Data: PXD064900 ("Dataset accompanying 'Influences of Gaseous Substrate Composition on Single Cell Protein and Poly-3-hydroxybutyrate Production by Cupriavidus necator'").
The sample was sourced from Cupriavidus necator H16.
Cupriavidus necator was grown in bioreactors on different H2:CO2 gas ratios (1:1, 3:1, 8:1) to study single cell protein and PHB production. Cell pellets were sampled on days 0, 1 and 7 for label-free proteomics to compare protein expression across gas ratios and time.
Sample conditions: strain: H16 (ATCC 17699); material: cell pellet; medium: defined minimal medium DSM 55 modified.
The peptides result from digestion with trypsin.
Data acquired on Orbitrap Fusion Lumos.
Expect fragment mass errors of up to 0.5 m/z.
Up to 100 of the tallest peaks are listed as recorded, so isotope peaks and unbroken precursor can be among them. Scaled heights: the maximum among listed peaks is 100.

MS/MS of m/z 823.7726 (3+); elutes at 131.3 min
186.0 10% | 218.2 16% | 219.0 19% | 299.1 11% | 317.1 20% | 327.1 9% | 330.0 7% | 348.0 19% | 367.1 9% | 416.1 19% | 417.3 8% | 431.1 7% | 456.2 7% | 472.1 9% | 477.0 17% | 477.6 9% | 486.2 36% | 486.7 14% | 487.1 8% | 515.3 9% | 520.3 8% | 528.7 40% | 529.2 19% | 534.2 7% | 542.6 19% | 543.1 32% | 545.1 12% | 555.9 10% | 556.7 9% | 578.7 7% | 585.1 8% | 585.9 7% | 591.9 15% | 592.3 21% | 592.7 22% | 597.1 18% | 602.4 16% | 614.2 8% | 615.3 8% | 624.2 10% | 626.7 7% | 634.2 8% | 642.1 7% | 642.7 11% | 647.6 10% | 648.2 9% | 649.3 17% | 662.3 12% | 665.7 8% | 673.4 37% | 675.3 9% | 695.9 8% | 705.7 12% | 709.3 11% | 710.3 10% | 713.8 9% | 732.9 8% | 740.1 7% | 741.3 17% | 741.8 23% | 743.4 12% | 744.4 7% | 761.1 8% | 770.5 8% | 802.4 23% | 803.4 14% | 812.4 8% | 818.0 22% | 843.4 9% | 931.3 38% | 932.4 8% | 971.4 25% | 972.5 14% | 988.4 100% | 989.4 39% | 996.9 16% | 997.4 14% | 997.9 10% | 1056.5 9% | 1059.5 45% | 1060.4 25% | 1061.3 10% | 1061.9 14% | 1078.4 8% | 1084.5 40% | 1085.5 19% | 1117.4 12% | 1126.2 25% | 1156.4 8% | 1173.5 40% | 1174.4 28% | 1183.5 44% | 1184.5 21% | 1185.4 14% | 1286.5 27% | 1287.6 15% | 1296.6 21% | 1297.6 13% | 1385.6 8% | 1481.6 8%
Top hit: AM[+15.9949]EEPLRQIVLNAGEEASVVVAK [0.99]
PTMs: oxidation on M2; Formula: C106H181N29O36S; Monoisotopic mass: 2468.2945 Da; Matched intensity: 60%; Backbone bonds with an ion: 17 of 22; Protein: Chaperonin GroEL (groEL, Q0KDR7); Residues: 446-468; Protein's organism: Cupriavidus necator; Precursor neutral mass: 2468.296 Da; Order not shown by the fragments: A1-M2, P5-R7, V21-K23
Explained peaks: {"317.1": "y3", "416.1": "y4", "515.3": "y5", "602.4": "y6", "673.4": "y7", "802.4": "y8", "931.3": "y9", "988.4": "y10", "1059.5": "y11", "1173.5": "y12", "1286.5": "y13", "1385.6": "y14", "996.9": "y19 2+", "1126.2": "y21 2+", "219.0": "b2", "348.0": "b3", "477.0": "b4", "843.4": "b7", "971.4": "b8", "486.2": "b8 2+", "1084.5": "b9", "543.1": "b9 2+", "1183.5": "b10", "592.3": "b10 2+", "1296.6": "b11", "649.3": "b11 2+", "705.7": "b12 2+", "741.8": "b13 2+", "299.1": "y3-H2O", "1156.4": "y12-NH3", "330.0": "b3-H2O", "803.4": "y8 isotope", "932.4": "y9 isotope", "972.5": "b8 isotope", "989.4": "y10 isotope", "1060.4": "y11 isotope", "1085.5": "b9 isotope", "1174.4": "y12 isotope", "1184.5": "b10 isotope", "1287.6": "y13 isotope", "1297.6": "b11 isotope"}